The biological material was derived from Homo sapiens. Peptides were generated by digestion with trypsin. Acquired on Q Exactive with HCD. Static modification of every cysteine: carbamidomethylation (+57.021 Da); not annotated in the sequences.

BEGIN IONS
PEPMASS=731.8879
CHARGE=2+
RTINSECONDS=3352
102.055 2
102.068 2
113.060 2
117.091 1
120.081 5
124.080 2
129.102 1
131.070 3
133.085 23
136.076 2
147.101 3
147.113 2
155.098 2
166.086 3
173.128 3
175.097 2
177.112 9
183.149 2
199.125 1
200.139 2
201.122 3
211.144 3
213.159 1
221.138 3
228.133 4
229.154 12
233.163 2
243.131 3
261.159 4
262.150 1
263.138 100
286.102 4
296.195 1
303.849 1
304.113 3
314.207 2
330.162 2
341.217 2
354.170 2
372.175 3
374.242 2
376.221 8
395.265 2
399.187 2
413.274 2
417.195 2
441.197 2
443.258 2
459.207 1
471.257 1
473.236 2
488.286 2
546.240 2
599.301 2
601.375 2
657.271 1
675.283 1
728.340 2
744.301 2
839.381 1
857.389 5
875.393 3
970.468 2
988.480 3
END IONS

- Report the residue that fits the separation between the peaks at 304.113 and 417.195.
  Gap of 113.082 observed, consistent with residue mass 113.084 for leucine or isoleucine (L/I).

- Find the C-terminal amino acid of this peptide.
  Phenylalanine [F].

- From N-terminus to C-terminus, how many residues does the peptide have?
  Residue count: 13.

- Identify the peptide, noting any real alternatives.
  SSELEESLLVLPF
Match confidence: 99%

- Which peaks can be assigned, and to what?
  102.055 imm(E)
120.081 imm(F)
166.086 y1
173.128 internal-SL-CO
183.149 internal-LP-CO
201.122 internal-SL
211.144 internal-LP
213.159 internal-LV
243.131 internal-EL
263.138 y2
286.102 b3-H2O
296.195 internal-SLL-H2O
304.113 b3
314.207 internal-SLL
372.175 internal-ELE
376.221 y3
399.187 b4-H2O
413.274 internal-SLLV
417.195 b4
459.207 internal-SELE
546.240 b5
657.271 b6-H2O
675.283 b6
744.301 b7-H2O
857.389 b8-H2O
875.393 b8
970.468 b9-H2O
988.480 b9

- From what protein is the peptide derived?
  WD repeat-containing protein 3 (WDR3, Q9UNX4), residues 817 to 829.

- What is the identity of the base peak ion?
  The annotation at m/z 263.138 is y2, which stands for the last 2 residues (PF), charge 1+.

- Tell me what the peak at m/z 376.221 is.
  The peak at m/z 376.221 is y3: the last 3 residues (LPF), charge 1+.